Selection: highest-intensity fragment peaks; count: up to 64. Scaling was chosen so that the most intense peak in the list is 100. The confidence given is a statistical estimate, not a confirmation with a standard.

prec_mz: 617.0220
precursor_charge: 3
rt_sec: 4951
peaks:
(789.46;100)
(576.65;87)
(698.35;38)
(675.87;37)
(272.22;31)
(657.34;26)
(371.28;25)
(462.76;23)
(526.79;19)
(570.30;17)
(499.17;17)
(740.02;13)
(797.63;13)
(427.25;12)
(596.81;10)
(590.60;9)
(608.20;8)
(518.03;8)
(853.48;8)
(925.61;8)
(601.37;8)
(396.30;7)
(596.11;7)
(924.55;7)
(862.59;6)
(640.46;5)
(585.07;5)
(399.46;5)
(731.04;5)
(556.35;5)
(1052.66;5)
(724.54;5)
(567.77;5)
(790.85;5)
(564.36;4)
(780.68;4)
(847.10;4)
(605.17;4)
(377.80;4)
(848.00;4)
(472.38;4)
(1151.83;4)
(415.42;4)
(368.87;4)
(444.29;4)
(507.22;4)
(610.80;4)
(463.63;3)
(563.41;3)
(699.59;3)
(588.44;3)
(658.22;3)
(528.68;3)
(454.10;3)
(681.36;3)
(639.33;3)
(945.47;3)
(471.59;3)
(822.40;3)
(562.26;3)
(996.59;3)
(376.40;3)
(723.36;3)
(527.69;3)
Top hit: [+229.1629]-GTPATPVAQVQAQVPR (very high)
PTMs: a TMT 6/10/11-plex tag on the N-terminus
Error: +1.2 ppm
Share of listed intensity explained: 75%
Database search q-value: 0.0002
Protein match: Uncharacterized protein (PAPYR_5296, A0ABQ8UHS0)
Position in protein: 27-42
Taxon: Paratrimastix pyriformis
Interpreted peaks:
272.22 y2
371.28 y3
427.25 b7++
462.76 b8++
499.17 y4 or y9++
518.03 b9-H2O++
526.79 b9++
556.35 b4
570.30 y5
576.65 b10++
596.81 y11++
639.33 b5-H2O
657.34 b5
658.22 b5 M+1
675.87 b12++
681.36 y6-NH3
698.35 y6
740.02 b13++
789.46 b14++
797.63 y7
853.48 b7
924.55 b8
925.61 y8
996.59 y9
1052.66 b9

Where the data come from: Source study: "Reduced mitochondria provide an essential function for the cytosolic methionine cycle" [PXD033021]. organism=Paratrimastix pyriformis. Proteins were proteolysed with trypsin. Setup: Orbitrap Fusion, CID. The fragment scans are low resolution (about ±0.5 m/z).